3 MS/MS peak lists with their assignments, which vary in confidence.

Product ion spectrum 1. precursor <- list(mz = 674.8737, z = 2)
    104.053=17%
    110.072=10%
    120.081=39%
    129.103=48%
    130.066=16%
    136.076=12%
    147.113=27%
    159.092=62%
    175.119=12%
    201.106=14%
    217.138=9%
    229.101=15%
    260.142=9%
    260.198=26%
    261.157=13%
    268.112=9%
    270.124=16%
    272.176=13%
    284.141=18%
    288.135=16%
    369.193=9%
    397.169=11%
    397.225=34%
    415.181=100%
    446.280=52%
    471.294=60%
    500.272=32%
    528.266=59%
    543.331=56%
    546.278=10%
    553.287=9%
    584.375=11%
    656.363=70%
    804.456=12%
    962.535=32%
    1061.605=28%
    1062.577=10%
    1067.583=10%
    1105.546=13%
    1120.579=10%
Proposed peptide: WTVGTGYLPINK
Estimated confidence: high
Chemical formula: C64H97N15O17; From protein: Bacterial extracellular solute-binding protein (DEACI_1310, A0A8S0XVX2); Residues: 351-362; Cleavage: one end was not made by the enzyme
Ion assignments:
y_1 147.113
y_2 261.157
y_4 471.294
y_5 584.375
y_9 962.535
y_10 1061.605
b_2 288.135
y_1-H2O 129.103
b_2-H2O 270.124
b_3-H2O 369.193
a_2 260.142
immonium Y 136.076
immonium W 159.092

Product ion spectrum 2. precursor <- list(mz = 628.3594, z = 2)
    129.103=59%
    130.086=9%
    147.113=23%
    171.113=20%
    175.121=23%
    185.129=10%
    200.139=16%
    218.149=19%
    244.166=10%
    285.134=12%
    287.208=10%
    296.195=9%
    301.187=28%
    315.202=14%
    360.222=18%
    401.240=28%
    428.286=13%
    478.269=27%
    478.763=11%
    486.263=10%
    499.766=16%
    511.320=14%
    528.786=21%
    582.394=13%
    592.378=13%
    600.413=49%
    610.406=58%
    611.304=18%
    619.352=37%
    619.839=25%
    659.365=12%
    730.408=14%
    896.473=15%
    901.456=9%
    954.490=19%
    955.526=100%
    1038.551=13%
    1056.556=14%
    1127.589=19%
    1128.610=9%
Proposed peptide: KATPQAALDAAAK
Estimated confidence: high
Chemical formula: C54H94N16O18; From protein: Bacterial extracellular solute-binding protein (DEACI_1310, A0A8S0XVX2); Residues: 422-434; Cleavage: one end was not made by the enzyme
Ion assignments:
y_1 147.113
y_2 218.149
y_4 360.222
y_7 659.365
y_8 730.408
y_10 955.526
y_10^2 478.269
y_11 1056.556
y_11^2 528.786
y_12 1127.589
b_2 200.139
b_3 301.187
b_9 896.473
b_11 1038.551
y_1-H2O 129.103
y_1-NH3 130.086
p-H2O^2 619.352
p-NH3^2 619.839
int. AL 185.129

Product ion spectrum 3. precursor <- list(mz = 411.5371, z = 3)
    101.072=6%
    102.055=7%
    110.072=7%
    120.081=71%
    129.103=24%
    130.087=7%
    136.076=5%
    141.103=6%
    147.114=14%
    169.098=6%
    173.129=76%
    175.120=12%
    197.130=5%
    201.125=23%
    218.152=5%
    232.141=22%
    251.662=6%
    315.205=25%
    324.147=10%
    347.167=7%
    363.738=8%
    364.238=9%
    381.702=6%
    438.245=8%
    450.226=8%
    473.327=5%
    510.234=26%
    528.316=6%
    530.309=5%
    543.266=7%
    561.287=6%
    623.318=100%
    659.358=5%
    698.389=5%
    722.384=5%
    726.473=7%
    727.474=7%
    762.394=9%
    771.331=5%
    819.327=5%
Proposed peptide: FWHSM(+15.99)GGVPAK
Estimated confidence: low
Other contenders: FWH(+15.99)SMGGVPAK (very low); FW(+15.99)HSMGGVPAK (very low)
From protein: Bacterial extracellular solute-binding protein (DEACI_1310, A0A8S0XVX2); Residues: 43-53
Ion assignments (top candidate):
y_1 147.114
y_2 218.152
y_3 315.205
y_6 528.316
y_9^2 450.226
y_10^2 543.266
b_7 819.327
y_1-H2O 129.103
y_1-NH3 130.087
y_2-NH3 201.125
y_8-CH4SO 698.389
immonium H 110.072
immonium F 120.081

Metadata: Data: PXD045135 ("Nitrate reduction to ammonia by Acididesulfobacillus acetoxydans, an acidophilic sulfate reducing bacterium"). The origin of the sample is Acididesulfobacillus acetoxydans. The sample: strain: DSM 29876; material: cells; medium: anoxic basal medium with glycerol and yeast extract; time: mid-exponential phase; treatment: nitrate as electron acceptor (20 mM nitrate). Protein digestion was performed with trypsin. The instrument was Orbitrap Exploris 480, and the fragmentation method was HCD.